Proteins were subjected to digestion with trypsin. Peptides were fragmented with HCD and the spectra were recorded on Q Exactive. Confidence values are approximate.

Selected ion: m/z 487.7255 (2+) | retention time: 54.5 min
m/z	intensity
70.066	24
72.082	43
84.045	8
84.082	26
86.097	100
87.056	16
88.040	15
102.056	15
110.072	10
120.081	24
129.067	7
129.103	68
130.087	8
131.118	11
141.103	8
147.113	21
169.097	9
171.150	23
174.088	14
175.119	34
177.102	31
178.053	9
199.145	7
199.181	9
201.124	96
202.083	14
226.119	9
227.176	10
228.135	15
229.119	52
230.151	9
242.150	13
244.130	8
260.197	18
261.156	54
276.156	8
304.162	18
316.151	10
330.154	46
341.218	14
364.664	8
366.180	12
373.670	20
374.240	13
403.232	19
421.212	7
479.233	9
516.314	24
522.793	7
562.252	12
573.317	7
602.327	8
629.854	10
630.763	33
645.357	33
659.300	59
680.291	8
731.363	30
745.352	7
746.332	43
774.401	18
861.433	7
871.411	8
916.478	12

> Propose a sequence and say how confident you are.
DLSPEEQ(deam)R
Posterior probability: 0.98

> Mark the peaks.
175.119: y1; 304.162: y2; 562.252: y4; 659.300: y5; 330.154: y5²⁺; 746.332: y6; 373.670: y6²⁺; 229.119: b2; 316.151: b3; 364.664: y6-H2O²⁺; 88.040: a1; 201.124: a2; 70.066: Imm-P; 84.045: Imm-E-H2O; 86.097: Imm-L/I; 102.056: Imm-E

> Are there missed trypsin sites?
Missed sites: 0.